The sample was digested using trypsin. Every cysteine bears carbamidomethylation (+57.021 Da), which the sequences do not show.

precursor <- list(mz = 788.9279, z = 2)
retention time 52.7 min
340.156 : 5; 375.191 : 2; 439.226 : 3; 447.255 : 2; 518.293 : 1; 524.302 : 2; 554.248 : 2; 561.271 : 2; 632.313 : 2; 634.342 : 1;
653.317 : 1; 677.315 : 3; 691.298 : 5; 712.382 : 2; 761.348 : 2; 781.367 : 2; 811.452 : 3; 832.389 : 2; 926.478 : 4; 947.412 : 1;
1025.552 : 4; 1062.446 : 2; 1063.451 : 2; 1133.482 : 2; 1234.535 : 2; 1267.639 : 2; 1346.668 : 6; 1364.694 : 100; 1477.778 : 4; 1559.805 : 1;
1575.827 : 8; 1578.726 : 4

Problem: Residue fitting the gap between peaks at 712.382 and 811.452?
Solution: The interval measures 99.070 and matches valine (V), residue mass 99.068.

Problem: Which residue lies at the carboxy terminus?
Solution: Lysine, written K.

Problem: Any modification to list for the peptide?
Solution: No, none.

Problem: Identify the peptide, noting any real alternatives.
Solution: VIPNQVDVSTYLTK [firm, 99%]

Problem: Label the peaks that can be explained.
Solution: 1364.694 = y_12+ | 1346.668 = y_12-H2O+ | 340.156 = PNQ internal | 926.478 = y_8+ | 1025.552 = y_9+ | 1477.778 = y_13+ | 811.452 = y_7+ | 439.226 = PNQV internal | 1267.639 = y_11+ | 712.382 = y_6+ | 524.302 = y_4+ | 634.342 = b_6-NH3+ | 653.317 = PNQVDV internal

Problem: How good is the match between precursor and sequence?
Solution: theoretical_mz=788.9327; error=-6.1 ppm.

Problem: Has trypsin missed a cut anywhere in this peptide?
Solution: None present.

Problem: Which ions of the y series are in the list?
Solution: y4, y6, y7, y8, y9, y11, y12 and y13.

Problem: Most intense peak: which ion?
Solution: The annotation at m/z 1364.694 is y_12+, which stands for the last 12 residues (PNQVDVSTYLTK), charge 1+.